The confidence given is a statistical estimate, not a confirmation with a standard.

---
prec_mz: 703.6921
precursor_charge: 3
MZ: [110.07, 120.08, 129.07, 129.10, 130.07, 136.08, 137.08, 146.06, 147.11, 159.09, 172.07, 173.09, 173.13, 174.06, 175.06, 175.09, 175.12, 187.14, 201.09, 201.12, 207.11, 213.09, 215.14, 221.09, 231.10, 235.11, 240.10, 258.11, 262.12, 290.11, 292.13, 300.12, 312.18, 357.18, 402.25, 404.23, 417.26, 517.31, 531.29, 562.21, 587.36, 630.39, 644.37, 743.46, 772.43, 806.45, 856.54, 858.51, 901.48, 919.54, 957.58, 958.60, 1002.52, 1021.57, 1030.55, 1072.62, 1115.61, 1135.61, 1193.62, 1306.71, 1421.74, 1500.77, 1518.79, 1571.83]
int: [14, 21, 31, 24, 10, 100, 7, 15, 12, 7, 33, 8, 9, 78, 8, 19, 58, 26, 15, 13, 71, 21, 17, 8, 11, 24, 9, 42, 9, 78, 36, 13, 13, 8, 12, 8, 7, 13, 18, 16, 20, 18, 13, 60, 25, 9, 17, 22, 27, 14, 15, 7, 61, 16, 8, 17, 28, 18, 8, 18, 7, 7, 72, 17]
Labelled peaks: 290.11 is y2, 402.25 is y7++, 1030.55 is b10, 1306.71 is b12, 531.29 is y9-H2O++, 901.48 is b17-H2O++, 1193.62 is y11 or b11, 110.07 is imm H, 120.08 is imm F, 136.08 is imm Y
First choice: VPFAC[Carbamidomethyl]HGFGGYLSLSILDR
Conf.: 0.45
Alternative assignments: GENHPM[Oxidation]TSPALGEVRRSVR - 0.05

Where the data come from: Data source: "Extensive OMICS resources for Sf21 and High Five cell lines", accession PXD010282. The study's record names Spodoptera frugiperda and Trichoplusia ni. The sample: strain: Sf21; material: cells; extract: tryptic peptides, high pH reversed-phase prefractionated; method: MaxQuant Andromeda peak list, HCD FTMS. The protease used was trypsin. Fragment masses are of low resolution, good to about 0.5 m/z.